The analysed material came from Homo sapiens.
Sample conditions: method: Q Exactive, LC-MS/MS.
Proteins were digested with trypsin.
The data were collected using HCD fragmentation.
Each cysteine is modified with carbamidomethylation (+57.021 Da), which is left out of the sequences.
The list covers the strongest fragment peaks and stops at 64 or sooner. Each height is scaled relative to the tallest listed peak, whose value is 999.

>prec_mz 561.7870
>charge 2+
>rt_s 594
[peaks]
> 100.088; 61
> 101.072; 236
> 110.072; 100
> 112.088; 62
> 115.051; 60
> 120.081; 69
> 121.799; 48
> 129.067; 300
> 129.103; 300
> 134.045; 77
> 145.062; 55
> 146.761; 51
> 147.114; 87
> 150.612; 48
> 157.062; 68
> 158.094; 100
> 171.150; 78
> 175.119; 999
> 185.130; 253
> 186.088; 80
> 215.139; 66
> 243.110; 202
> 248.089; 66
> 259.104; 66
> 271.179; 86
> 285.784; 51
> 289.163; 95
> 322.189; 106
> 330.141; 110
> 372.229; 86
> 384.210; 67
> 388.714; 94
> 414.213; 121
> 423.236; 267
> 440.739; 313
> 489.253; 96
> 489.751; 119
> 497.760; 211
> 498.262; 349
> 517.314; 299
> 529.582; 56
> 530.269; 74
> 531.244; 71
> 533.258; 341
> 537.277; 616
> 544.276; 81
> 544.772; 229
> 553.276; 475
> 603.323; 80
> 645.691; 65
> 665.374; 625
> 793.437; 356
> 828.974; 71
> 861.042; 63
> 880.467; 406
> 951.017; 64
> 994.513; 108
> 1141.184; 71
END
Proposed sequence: GANSQKNTFR (99%)
Formula: C46H75N17O16
Theoretical neutral mass: 1121.5578 Da
Precursor error: +1.5 ppm
Cleavages seen: 8 of 9
Source protein: Delta(14)-sterol reductase TM7SF2 (TM7SF2, O76062)
Protein's organism: Homo sapiens
Neutral mass: 1121.559 Da
Fragment matches: [(101.072, "a2"), (112.088, "R-NH3 immonium"), (120.081, "F immonium"), (129.067, "b2"), (158.094, "y1-NH3"), (175.119, "y1"), (186.088, "internal AN"), (243.110, "b3"), (322.189, "y2"), (330.141, "b4"), (388.714, "y6-NH3++"), (423.236, "y3"), (440.739, "y7++"), (489.253, "y8-NH3++"), (489.751, "y8-NH3++ isotope"), (497.760, "y8++"), (537.277, "y4"), (553.276, "prec-NH3++"), (665.374, "y5"), (793.437, "y6"), (880.467, "y7"), (994.513, "y8")]